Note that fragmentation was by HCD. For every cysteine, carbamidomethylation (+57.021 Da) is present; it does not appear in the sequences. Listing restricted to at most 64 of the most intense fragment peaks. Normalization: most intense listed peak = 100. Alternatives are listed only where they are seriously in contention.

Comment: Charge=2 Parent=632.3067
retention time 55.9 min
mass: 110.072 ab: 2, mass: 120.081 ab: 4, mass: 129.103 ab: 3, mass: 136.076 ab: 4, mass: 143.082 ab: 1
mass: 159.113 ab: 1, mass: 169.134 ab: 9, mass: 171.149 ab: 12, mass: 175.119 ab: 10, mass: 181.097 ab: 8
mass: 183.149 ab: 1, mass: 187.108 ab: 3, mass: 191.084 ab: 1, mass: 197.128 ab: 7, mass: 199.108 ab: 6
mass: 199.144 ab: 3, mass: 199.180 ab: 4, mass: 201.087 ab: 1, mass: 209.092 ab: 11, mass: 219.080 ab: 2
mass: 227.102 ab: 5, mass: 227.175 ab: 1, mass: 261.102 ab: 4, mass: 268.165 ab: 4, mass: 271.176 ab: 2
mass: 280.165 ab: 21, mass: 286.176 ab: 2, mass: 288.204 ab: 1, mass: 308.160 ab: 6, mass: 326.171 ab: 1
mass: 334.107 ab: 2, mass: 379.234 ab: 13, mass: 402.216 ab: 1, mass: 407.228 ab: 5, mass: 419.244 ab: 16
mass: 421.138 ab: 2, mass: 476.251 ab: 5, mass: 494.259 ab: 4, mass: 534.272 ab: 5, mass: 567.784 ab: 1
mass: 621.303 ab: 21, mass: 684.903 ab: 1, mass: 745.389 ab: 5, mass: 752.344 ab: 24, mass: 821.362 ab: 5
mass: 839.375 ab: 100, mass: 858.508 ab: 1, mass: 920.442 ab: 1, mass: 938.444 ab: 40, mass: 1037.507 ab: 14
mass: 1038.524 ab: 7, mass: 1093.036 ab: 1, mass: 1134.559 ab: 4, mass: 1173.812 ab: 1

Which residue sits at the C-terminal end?
Arginine, R.

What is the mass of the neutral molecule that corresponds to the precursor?
Taking the proton mass 1.00728 off the m/z and then multiplying by 2 gives 1262.599 Da.

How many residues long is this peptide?
Number of residues: 11.

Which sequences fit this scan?
EPVVSMSDMLR (99%)

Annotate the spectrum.
175.119 is y1, 288.204 is y2, 419.244 is y3, 534.272 is y4, 621.303 is y5, 752.344 is y6, 839.375 is y7, 938.444 is y8, 1037.507 is y9, 1134.559 is y10, 567.784 is y10²⁺, 227.102 is b2, 326.171 is b3, 271.176 is y2-NH3, 402.216 is y3-NH3, 821.362 is y7-H2O, 920.442 is y8-H2O, 209.092 is b2-H2O, 308.160 is b3-H2O, 407.228 is b4-H2O, 494.259 is b5-H2O, 199.108 is a2, 159.113 is internal VS-CO, 169.134 is internal PV-CO, 171.149 is internal VV-CO, 187.108 is internal VS, 191.084 is internal SM-CO, 197.128 is internal PV, 199.144 is internal VV, 219.080 is internal SM, 268.165 is internal VVS-H2O, 286.176 is internal VVS, 334.107 is internal MSD, 421.138 is internal SMSD

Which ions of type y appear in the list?
y1, y2, y3, y4, y5, y6, y7, y8, y9 and y10.

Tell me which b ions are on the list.
b2 and b3.

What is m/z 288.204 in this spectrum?
m/z 288.204 corresponds to y2, i.e. the last 2 residues (LR), charge 1+.

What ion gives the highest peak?
You are looking at y7 at m/z 839.375, which corresponds to the last 7 residues (SMSDMLR), charge 1+.